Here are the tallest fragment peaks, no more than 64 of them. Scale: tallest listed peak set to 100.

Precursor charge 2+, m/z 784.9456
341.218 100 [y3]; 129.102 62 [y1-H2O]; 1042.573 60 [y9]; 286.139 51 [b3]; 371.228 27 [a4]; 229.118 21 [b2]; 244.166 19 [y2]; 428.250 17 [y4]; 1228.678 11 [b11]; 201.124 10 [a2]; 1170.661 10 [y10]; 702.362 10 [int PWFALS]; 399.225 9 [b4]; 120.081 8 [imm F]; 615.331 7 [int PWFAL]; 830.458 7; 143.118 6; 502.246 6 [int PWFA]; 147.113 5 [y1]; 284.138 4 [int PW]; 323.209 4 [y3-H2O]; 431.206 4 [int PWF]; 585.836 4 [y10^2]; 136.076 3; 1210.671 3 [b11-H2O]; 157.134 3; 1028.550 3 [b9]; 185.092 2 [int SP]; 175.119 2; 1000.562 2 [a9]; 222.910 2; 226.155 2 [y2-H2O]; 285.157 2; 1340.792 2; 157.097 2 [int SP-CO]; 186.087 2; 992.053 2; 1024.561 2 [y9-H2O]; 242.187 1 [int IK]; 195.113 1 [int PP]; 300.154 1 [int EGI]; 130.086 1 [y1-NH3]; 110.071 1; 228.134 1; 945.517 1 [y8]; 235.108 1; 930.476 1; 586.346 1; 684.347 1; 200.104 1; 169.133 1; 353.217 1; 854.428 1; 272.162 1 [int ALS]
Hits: {"VEGIKPWFALSPPK": "99%"}
Precursor error: +0.3 ppm
Species: Nitrososphaera viennensis
Order not fixed by the main ion series: V1-E2, W7-A9

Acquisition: The sample under study is from Nitrososphaera viennensis EN76. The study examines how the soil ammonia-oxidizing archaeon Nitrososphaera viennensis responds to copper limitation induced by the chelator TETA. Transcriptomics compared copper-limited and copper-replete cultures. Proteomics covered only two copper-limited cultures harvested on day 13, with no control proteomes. The sample: strain: EN76; material: cells; treatment: copper limitation (TETA chelator); time: 13 days; extract: TRIzol protein extract. The proteins had been digested by trypsin. Spectra were acquired on Q Exactive Plus. Peaks come from MaxQuant's processed lists, in which most multiply charged fragments are given as 1+.